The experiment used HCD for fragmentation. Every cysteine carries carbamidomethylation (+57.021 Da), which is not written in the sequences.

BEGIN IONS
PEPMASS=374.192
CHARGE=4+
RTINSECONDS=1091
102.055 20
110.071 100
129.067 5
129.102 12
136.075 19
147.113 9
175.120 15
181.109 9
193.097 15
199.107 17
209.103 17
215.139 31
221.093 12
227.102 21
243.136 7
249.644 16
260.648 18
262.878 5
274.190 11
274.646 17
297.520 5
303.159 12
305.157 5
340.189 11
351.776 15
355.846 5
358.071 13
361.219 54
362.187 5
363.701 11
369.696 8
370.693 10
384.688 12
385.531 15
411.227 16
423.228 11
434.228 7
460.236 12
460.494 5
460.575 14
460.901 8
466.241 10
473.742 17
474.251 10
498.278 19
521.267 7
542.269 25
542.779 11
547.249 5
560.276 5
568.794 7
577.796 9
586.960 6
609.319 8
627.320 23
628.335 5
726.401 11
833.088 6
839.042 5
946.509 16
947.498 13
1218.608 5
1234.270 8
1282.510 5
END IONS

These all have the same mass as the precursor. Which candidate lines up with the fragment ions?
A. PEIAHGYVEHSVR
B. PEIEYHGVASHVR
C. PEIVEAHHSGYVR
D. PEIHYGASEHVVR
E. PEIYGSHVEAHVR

A, which is PEIAHGYVEHSVR. The number of matched b and y ions is 21 for A, 11 for B, 9 for C, 11 for D and 10 for E.

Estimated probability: 0.99
Assignments:
- 102.055: E immonium
- 110.071: H immonium
- 136.075: Y immonium
- 175.120: y1
- 181.109: internal AH-CO
- 193.097: internal GY-CO
- 199.107: a2
- 209.103: internal AH
- 215.139: internal EI-CO
- 221.093: internal GY
- 227.102: b2
- 243.136: internal EI
- 249.644: y4++
- 274.190: y2
- 274.646: b5++
- 303.159: b6++
- 305.157: y5-H2O++
- 340.189: b3
- 361.219: y3
- 363.701: y6++
- 369.696: precursor-H2O++++
- 384.688: b7++
- 385.531: y10+++
- 411.227: b4
- 423.228: y11+++
- 434.228: b8++
- 466.241: y12+++
- 473.742: y8++
- 498.278: y4
- 542.269: y9++
- 568.794: y10-H2O++
- 577.796: y10++
- 609.319: y5-H2O
- 627.320: y5
- 726.401: y6